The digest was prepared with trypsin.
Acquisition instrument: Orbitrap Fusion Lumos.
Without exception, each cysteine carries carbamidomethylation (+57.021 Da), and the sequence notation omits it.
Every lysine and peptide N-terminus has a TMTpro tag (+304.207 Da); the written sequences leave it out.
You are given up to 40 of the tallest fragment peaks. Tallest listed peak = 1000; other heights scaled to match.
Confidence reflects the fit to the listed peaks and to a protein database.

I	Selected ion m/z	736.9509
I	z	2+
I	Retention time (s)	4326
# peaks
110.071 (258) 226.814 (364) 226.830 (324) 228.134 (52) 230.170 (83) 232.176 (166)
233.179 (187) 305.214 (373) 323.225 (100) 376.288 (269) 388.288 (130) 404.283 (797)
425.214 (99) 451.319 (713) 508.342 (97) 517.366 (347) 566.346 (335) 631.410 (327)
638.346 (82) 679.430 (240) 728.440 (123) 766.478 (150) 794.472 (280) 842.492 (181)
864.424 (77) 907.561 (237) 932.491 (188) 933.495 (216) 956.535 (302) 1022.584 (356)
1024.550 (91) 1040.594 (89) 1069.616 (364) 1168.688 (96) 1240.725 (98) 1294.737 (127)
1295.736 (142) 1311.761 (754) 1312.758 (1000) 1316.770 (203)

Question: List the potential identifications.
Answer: VINYLN[Deamidated]K
Confidence: 99%
Could also be: none close

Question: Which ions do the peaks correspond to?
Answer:
* 404.283 = b1
* 451.319 = y1
* 305.214 = tag ion
* 1069.616 = y6
* 1022.584 = b6
* 517.366 = b2
* 566.346 = y2
* 631.410 = b3
* 956.535 = y5
* 794.472 = b4
* 376.288 = a1
* 679.430 = y3
* 907.561 = b5
* 842.492 = y4
* 766.478 = a4
* 728.440 = parent-NH3++
* 228.134 = internal-IN

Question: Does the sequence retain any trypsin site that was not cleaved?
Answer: None present.

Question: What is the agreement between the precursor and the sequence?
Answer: The theoretical m/z is 736.9521, which gives an error of -1.6 ppm.

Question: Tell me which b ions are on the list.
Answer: b1, b2, b3, b4, b5 and b6.

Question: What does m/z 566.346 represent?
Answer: What appears at m/z 566.346 is y2, namely the last 2 residues (NK), charge 1+.